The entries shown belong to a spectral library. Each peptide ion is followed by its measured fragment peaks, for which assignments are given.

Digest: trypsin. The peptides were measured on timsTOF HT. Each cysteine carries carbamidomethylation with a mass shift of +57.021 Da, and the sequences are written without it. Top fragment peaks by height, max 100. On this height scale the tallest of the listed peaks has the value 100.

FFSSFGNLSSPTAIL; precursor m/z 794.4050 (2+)
70.066: 2.5 [P immonium]; 86.096: 9.8 [L/I immonium]; 181.096: 1.5 [int(PT-H2O)]; 199.107: 8.6 [int(PT)]; 199.180: 5.1; 200.137: 1.9; 201.120: 1.3; 204.133: 2.0; 207.114: 3.6 [int(FS-CO)]; 215.134: 5.4;
217.093: 2.0; 224.140: 1.3; 226.115: 2.7; 227.175: 6.3 [y2-H2O]; 228.132: 2.8; 234.141: 2.5; 235.107: 3.9 [int(FS)]; 242.149: 3.9; 245.185: 80.1 [y2]; 249.121: 1.3;
250.120: 3.6; 252.133: 43.9 [int(PTA-H2O)]; 257.159: 1.2; 258.147: 2.6; 267.148: 100.0 [a2]; 268.129: 33.8; 270.145: 25.9 [int(PTA)]; 285.153: 3.9 [int(GNL)]; 286.135: 6.5; 288.154: 3.0 [int(LSS)];
292.126: 1.2 [int(SFG)]; 294.150: 1.5; 295.143: 39.4 [b2]; 303.167: 1.2; 304.129: 6.7 [int(FSS-H2O)]; 309.155: 1.2; 316.223: 3.7 [y3]; 319.143: 6.4; 320.124: 1.7; 321.153: 2.1;
322.139: 2.3 [int(FSS)]; 327.165: 1.6; 329.184: 1.2; 337.147: 3.1; 339.167: 5.3; 340.257: 2.1; 347.132: 1.8; 354.181: 1.3 [a3]; 355.161: 7.3; 355.233: 11.2;
357.178: 11.6 [int(SPTA)]; 361.148: 1.6; 364.162: 5.0 [b3-H2O]; 372.177: 3.7; 382.176: 19.2 [b3]; 383.227: 18.2 [int(PTAI)]; 397.192: 2.5; 401.238: 2.3; 404.228: 2.5; 406.169: 2.4 [int(SFGN)];
408.186: 2.7; 423.199: 1.2; 424.183: 2.1; 426.197: 9.0; 432.225: 2.2 [int(FGNL)]; 433.182: 2.2; 441.207: 6.5; 442.265: 1.5; 444.209: 9.5; 448.184: 2.6;
450.718: 1.5; 451.196: 11.7 [b4-H2O]; 452.245: 1.5; 459.222: 2.7; 468.243: 2.1; 469.211: 6.3 [b4]; 470.260: 6.0; 475.187: 3.5; 485.716: 1.4; 486.238: 1.7;
495.203: 1.2; 501.242: 1.3; 514.323: 18.6 [y5]; 519.256: 2.7; 528.742: 1.9; 539.283: 3.1; 557.292: 5.8; 570.267: 1.9; 571.263: 2.9; 588.275: 3.8;
589.269: 5.1; 598.273: 1.8; 601.355: 4.3 [y6]; 606.290: 4.3; 616.276: 1.4 [b5]; 640.269: 1.2; 658.283: 1.2; 787.327: 1.8; 855.415: 1.2; 900.423: 2.4 [b8]
Conf.: very high, 99%

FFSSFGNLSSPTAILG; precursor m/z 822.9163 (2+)
70.064: 4.8 [P immonium]; 86.096: 21.5 [L/I immonium]; 181.098: 3.7 [int(PT-H2O)]; 189.123: 22.0 [y2]; 199.107: 8.8 [int(PT)]; 199.180: 12.9 [int(IL-CO)]; 207.113: 5.6 [int(FS-CO)]; 216.134: 3.3; 226.116: 2.8; 227.175: 14.2 [int(IL)];
235.107: 3.3 [int(FS)]; 242.150: 3.2; 250.120: 2.9; 252.134: 35.7 [int(PTA-H2O)]; 267.148: 100.0 [a2]; 268.129: 26.9 [int(SPT-H2O)]; 270.144: 26.8 [int(PTA)]; 285.156: 4.4 [int(GNL)]; 286.139: 7.1 [int(SPT)]; 286.174: 3.0 [int(TAI)];
288.156: 4.7 [int(LSS)]; 295.143: 44.9 [b2]; 302.207: 10.9 [y3]; 304.128: 7.9 [int(FSS-H2O)]; 319.140: 6.6 [int(FGN)]; 321.155: 2.7; 322.137: 3.3 [int(FSS)]; 337.151: 4.2; 339.166: 11.8; 347.137: 2.6;
355.161: 10.3; 355.233: 13.4 [y4-H2O]; 357.175: 12.1 [int(SPTA)]; 361.152: 2.7; 364.164: 8.3 [b3-H2O]; 373.170: 2.7 [int(SSPT)]; 382.176: 20.6 [b3]; 383.229: 22.2 [int(PTAI)]; 397.194: 5.0; 401.239: 3.5;
406.170: 4.3 [int(SFGN)]; 408.187: 6.1; 416.210: 2.5; 423.207: 2.8; 424.187: 4.2; 426.198: 12.8; 432.225: 3.5 [int(FGNL)]; 433.186: 5.2; 441.209: 6.6 [a4]; 442.264: 3.8;
444.210: 8.3; 451.198: 17.2 [b4-H2O]; 458.166: 2.9; 468.243: 3.6; 469.207: 7.4 [b4]; 470.259: 9.4; 484.220: 2.6; 493.205: 6.1; 496.313: 6.4 [int(PTAIL)]; 501.237: 5.4;
519.255: 4.0; 519.737: 3.6; 520.239: 4.2; 521.262: 4.4; 529.290: 2.5; 539.280: 7.1; 543.256: 2.5; 553.244: 3.9; 557.292: 7.5; 563.275: 2.8;
570.267: 3.2; 571.260: 6.9; 571.342: 8.9 [y6]; 580.253: 3.5; 588.273: 14.8; 598.259: 5.1 [b5-H2O]; 606.286: 10.3; 609.780: 2.6; 613.290: 2.8; 616.277: 4.3 [b5];
627.791: 4.0; 640.283: 3.2; 675.310: 2.6; 693.321: 3.1; 710.343: 3.1; 728.357: 2.8; 736.323: 2.5; 770.312: 4.6 [b7-NH3]; 787.342: 5.1 [b7]; 883.406: 3.3;
900.422: 6.7 [b8]; 969.442: 13.2 [b9-H2O]; 987.449: 2.5 [b9]; 1038.460: 2.8; 1056.474: 14.9 [b10-H2O]; 1227.581: 3.4; 1236.554: 7.8; 1255.577: 9.7; 1307.602: 3.5; 1326.610: 4.9 [b13-NH3]
Conf.: very high, 99%